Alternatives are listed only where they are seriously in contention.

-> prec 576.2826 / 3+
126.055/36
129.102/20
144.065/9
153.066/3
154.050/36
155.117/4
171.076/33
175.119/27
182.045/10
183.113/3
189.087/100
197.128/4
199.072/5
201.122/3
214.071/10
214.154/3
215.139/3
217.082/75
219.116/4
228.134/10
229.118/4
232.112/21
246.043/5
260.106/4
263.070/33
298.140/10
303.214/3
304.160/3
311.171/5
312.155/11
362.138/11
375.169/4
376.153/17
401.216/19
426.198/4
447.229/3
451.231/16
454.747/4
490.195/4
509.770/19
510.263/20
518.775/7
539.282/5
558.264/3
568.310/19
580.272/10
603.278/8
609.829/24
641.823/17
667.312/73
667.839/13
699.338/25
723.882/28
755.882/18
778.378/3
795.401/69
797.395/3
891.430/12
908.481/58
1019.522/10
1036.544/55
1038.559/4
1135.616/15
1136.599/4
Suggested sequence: SEIDM[Oxidation]VQIKSEFER
Posterior probability: 99%
Formula: C73H119N19O27S | Calculated monoisotopic mass: 1725.8244 Da | Precursor mass error: +0.9 ppm | Share of listed intensity explained: 72% | Source protein: Annexin (DPMN_098065, A0A9D4R6A9) | Observed mass: 1725.826 Da | Stretches of unproven order: S1-E2
Fragment annotation: y1 (175.119); a2 (189.087); b2-H2O (199.072); internal ID-CO (201.122); b2 (217.082); internal VQ (228.134); internal ID (229.118); internal DM[Oxidation] (263.070); y2 (304.160); b3-H2O (312.155); internal DM[Oxidation]V (362.138); internal M[Oxidation]VQ (375.169); internal IDM[Oxidation] (376.153); y3 (451.231); y7(2+) (454.747); internal DM[Oxidation]VQ (490.195); y8-H2O(2+) (509.770); y8-NH3(2+) (510.263); y8(2+) (518.775); y9(2+) (568.310); y4 (580.272); y10-CH4SO(2+) (609.829); y10(2+) (641.823); y5 (667.312); y11(2+) (699.338); y12-CH4SO(2+) (723.882); y12(2+) (755.882); y6-NH3 (778.378); y6 (795.401); y7 (908.481); y8-NH3 (1019.522); y8 (1036.544); y9 (1135.616)

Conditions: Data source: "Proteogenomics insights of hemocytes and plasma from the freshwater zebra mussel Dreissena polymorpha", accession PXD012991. Sample from Dreissena polymorpha. Proteins run briefly into SDS-PAGE, excised as a single band, trypsin digested; peptides analysed by LC-MS/MS on a Q Exactive HF. Protein cleavage by trypsin.